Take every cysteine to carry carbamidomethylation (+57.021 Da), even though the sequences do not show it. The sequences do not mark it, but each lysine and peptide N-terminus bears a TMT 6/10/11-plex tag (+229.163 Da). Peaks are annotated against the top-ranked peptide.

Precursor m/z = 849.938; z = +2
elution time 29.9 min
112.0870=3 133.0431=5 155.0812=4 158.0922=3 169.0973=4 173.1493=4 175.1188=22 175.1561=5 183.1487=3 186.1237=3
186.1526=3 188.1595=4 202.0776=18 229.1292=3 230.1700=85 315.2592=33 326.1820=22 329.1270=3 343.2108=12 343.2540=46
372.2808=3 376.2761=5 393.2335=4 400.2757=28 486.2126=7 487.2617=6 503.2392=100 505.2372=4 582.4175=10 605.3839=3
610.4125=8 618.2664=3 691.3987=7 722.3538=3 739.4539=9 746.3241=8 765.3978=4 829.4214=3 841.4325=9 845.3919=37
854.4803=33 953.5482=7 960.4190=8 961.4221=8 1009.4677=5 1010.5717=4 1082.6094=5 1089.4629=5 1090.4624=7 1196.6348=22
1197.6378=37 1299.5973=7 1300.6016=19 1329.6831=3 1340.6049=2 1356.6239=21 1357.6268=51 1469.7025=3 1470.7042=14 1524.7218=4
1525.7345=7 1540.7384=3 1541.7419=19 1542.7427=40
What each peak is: 175.1188 [y1]; 343.2108 [y3]; 503.2392 [y4]; 618.2664 [y5]; 746.3241 [y7]; 845.3919 [y8]; 960.4190 [y9]; 1089.4629 [y10]; 1299.5973 [y12]; 1356.6239 [y13]; 343.2540 [b1]; 400.2757 [b2]; 610.4125 [b4]; 739.4539 [b5]; 854.4803 [b6]; 953.5482 [b7]; 1010.5717 [b8]; 1196.6348 [b10]; 158.0922 [y1-17]; 229.1292 [y2-17]; 326.1820 [y3-17]; 486.2126 [y4-17]; 315.2592 [a1]; 372.2808 [a2]; 582.4175 [a4]; 155.0812 [internal GP]; 169.0973 [internal PA]; 329.1270 [internal CPA]; 112.0870 [immonium R-17]; 133.0431 [immonium C(cam)]; 230.1700 [intact tag]; 961.4221 [y9 13C]
Putative peptide: LGPIEDVGADCPAR
Match probability: 0.99
Mods: only the fixed ones | Chemical formula: C69[13C]4H120N19[15N]O24S | Matched intensity: 65% | Cleavages seen: 11 of 13 | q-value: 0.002 | Protein match: Uncharacterized protein (EU348_14630, A0A411DPQ5) | Residues: 504-517

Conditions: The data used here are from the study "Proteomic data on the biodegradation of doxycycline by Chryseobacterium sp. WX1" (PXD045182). The analysed material came from Chryseobacterium sp. P567. Recorded for this sample: strain: WX1; material: cells; time: 24 h; medium: doxycycline degradation medium. Digest: trypsin. Acquisition: HCD on Orbitrap Exploris 480.